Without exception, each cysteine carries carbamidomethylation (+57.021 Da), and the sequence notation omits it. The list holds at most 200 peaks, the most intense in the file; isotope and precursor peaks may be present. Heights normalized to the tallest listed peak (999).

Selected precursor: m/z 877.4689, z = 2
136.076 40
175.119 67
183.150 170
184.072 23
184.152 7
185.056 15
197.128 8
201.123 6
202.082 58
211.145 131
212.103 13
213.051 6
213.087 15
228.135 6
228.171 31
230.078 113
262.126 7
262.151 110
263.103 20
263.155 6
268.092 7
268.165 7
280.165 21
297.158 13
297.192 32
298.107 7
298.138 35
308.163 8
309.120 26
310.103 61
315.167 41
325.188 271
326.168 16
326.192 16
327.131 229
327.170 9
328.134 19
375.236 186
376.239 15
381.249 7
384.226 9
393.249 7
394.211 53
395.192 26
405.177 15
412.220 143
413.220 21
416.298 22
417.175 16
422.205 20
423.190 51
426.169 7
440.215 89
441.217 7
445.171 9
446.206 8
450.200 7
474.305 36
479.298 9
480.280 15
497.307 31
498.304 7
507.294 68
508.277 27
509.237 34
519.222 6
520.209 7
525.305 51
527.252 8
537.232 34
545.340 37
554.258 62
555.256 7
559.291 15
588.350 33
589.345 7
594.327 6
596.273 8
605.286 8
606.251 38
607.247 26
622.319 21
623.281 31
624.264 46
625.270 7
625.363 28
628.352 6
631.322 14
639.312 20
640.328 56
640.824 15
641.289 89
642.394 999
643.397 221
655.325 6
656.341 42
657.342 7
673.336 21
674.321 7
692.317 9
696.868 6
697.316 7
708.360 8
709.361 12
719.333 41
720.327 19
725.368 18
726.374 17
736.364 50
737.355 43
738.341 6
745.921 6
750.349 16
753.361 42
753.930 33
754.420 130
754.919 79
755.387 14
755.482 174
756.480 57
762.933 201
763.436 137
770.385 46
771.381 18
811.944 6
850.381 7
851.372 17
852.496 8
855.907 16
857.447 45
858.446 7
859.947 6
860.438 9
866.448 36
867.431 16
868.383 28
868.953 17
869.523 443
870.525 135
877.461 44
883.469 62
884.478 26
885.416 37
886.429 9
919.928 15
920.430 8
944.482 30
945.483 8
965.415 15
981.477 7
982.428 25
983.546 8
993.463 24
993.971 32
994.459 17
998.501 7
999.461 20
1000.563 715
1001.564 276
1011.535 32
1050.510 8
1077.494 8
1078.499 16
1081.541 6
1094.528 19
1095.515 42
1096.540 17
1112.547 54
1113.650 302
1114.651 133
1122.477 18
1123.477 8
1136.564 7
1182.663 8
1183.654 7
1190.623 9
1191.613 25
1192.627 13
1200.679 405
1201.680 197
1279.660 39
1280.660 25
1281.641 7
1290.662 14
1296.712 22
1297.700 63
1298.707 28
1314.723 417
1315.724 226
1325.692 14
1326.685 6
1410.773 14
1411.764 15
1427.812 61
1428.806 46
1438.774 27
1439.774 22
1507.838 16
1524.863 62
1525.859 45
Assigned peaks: 175.119 = y1, 262.151 = y2, 375.236 = y3, 474.305 = y4, 545.340 = y5, 642.394 = y6, 755.482 = y7, 869.523 = y8, 1000.563 = y9, 1113.650 = y10, 1200.679 = y11, 1314.723 = y12, 1427.812 = y13, 1524.863 = y14, 762.933 = y14++, 230.078 = b2, 327.131 = b3, 440.215 = b4, 554.258 = b5, 641.289 = b6, 885.416 = b8, 999.461 = b9, 1112.547 = b10, 625.363 = y6-NH3, 852.496 = y8-NH3, 983.546 = y9-NH3, 1182.663 = y11-H2O, 1296.712 = y12-H2O, 1297.700 = y12-NH3, 1410.773 = y13-NH3, 1507.838 = y14-NH3, 753.930 = y14-H2O++, 754.420 = y14-NH3++, 213.051 = b2-NH3, 309.120 = b3-H2O, 310.103 = b3-NH3, 422.205 = b4-H2O, 423.190 = b4-NH3, 537.232 = b5-NH3, 623.281 = b6-H2O, 624.264 = b6-NH3, 736.364 = b7-H2O, 737.355 = b7-NH3, 868.383 = b8-NH3, 982.428 = b9-NH3, 1094.528 = b10-H2O, 1095.515 = b10-NH3, 202.082 = a2, 412.220 = a4, 868.953 = precursor-NH3++, 877.461 = precursor++, 183.150 = int(PL-CO), 201.123 = int(SL), 211.145 = int(PL), 213.087 = int(DP), 228.135 = int(LN), 268.165 = int(PAV), 297.158 = int(LNS-H2O), 315.167 = int(LNS), 325.188 = int(PLN), 326.168 = int(DPL), 381.249 = int(IPAV), 446.206 = int(NSLM), 525.305 = int(PLNSL), 656.341 = int(PLNSLM), 184.152 = int(PL-CO) isotope, 263.155 = y2 isotope, 326.192 = int(PLN) isotope, 328.134 = b3 isotope, 376.239 = y3 isotope, 413.220 = a4 isotope, 441.217 = b4 isotope, 555.256 = b5 isotope, 625.270 = b6-NH3 isotope, 643.397 = y6 isotope, 657.342 = int(PLNSLM) isotope, 754.919 = y14-NH3++ isotope, 756.480 = y7 isotope, 763.436 = y14++ isotope, 870.525 = y8 isotope, 886.429 = b8 isotope, 1001.564 = y9 isotope, 1114.651 = y10 isotope, 1183.654 = y11-H2O isotope, 1201.680 = y11 isotope, 1298.707 = y12-NH3 isotope, 1315.724 = y12 isotope, 1411.764 = y13-NH3 isotope, 1428.806 = y13 isotope, 1525.859 = y14 isotope
Best match: NDPLNSLMNIPAVLSR
How sure: 0.99
Not ruled out: none in contention
Calculated mass: 1752.9193 Da
Backbone bonds with an ion: 14 of 15
Protein: NADH-quinone oxidoreductase subunit L (nuoL, A0A6L9JNY6)
Observed mass: 1752.923 Da

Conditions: The sample was sourced from Photorhabdus laumondii. Digestion protease: trypsin. Measurements were performed with Q Exactive as the instrument.